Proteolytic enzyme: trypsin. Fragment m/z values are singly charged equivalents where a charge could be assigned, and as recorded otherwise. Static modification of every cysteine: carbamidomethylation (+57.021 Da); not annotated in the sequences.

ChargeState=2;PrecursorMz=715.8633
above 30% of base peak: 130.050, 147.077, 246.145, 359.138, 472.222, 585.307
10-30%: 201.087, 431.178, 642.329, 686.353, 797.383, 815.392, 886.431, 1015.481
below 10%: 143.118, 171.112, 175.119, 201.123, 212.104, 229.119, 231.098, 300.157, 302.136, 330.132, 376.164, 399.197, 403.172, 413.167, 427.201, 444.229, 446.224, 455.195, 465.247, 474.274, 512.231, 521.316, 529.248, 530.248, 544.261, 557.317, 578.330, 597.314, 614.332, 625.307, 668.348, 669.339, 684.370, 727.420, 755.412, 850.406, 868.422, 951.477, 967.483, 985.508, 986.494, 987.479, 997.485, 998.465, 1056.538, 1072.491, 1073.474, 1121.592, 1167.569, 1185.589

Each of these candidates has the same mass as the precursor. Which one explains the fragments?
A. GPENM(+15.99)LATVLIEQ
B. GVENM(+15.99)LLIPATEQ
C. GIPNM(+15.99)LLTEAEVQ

Answer C: GIPNM(+15.99)LLTEAEVQ.

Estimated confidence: 0.99
Identified fragments: 130.05 y1-NH3+, 143.12 a2+, 147.08 y1+, 171.11 b2+, 201.09 int EA, 212.10 int PN, 229.12 y2-NH3+, 231.10 int TE, 246.15 y2+, 300.16 int AEV, 302.14 int TEA, 330.13 int EAE, 359.14 int PNM(+15.99), 431.18 int TEAE, 446.22 y4+, 465.25 b5-CH4SO+, 472.22 int IPNM(+15.99), 529.25 b5+, 578.33 b6-CH4SO+, 585.31 int PNM(+15.99)LL, 614.33 a6+, 625.31 b6-NH3+, 642.33 b6+, 686.35 int PNM(+15.99)LLT, 727.42 a7+, 755.41 b7+, 967.48 b9-H2O+, 985.51 b9+, 1056.54 b10+, 1121.59 b11-CH4SO+, 1167.57 b11-H2O+, 1185.59 b11+